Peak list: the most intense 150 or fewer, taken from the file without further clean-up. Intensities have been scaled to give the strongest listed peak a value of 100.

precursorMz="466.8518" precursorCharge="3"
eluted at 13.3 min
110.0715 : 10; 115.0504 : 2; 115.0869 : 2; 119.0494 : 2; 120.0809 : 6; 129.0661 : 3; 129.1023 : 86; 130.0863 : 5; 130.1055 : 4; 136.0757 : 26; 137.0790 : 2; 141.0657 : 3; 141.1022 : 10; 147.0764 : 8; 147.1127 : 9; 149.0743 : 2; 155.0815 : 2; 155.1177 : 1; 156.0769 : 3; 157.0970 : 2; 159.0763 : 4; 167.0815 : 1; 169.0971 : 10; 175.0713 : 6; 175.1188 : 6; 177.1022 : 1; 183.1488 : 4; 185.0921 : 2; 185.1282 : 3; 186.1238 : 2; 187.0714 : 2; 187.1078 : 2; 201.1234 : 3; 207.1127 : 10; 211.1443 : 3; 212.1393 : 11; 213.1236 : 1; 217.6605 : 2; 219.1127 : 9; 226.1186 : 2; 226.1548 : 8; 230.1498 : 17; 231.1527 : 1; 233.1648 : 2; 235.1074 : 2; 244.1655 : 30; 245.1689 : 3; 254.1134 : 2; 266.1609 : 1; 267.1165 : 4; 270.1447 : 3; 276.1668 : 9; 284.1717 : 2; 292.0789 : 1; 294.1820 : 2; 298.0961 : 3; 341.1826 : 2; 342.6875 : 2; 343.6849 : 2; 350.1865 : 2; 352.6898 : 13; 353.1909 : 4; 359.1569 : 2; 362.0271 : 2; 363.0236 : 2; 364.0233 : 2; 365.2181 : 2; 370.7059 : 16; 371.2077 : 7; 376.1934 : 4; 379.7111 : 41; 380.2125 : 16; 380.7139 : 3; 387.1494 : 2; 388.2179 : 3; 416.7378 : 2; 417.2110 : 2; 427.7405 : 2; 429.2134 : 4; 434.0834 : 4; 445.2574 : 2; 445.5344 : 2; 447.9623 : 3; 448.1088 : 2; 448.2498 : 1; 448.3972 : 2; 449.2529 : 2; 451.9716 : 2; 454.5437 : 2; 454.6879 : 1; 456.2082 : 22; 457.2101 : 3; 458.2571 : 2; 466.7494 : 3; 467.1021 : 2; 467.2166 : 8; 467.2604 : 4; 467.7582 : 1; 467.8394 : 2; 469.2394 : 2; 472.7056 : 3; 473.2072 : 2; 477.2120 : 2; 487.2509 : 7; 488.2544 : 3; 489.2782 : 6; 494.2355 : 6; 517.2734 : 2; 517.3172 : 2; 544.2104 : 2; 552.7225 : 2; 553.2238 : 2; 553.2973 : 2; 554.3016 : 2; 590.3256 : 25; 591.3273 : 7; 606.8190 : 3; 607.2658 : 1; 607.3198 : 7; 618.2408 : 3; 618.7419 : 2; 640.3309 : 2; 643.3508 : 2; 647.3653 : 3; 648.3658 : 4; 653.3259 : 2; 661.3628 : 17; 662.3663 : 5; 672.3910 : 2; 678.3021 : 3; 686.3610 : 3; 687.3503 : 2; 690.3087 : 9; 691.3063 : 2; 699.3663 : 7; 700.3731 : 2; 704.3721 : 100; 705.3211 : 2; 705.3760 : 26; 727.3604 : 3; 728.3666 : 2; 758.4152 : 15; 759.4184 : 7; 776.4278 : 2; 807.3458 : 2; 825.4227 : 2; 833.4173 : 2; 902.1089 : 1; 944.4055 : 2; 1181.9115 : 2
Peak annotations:
110.0715	immonium H
129.1023	y1-H2O
130.0863	y1-NH3
130.1055	y1-H2O M+1
136.0757	immonium Y
137.0790	immonium Y M+1
147.1127	y1
266.1609	y2-H2O
267.1165	a2
284.1717	y2
472.7056	y7++
473.2072	y7++ M+1
544.2104	y8-NH3++
552.7225	y8++
553.2238	y8++ M+1
607.2658	y4
618.2408	y9++
618.7419	y9++ M+1
678.3021	y5
807.3458	y6
944.4055	y7
Best match: YMC[Carbamidomethyl]HEAC[Carbamidomethyl]YHK [strong, 90%]
Modified residues: carbamidomethylation on C3 and carbamidomethylation on C7
Calculated monoisotopic mass: 1397.5315 Da
Intensity explained: 20%
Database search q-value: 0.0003
Protein's organism: Phaffia rhodozyma
Measured neutral mass: 1397.534 Da

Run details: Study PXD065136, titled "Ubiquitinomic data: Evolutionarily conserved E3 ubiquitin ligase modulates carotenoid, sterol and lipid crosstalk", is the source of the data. The origin of the sample is Phaffia rhodozyma. Sample conditions: strain: CBS 6938; material: cells; time: 12 h culture; extract: K-ε-GG ubiquitin remnant peptide enrichment. The proteins were cleaved with trypsin. Instrument: Q Exactive HF-X, HCD.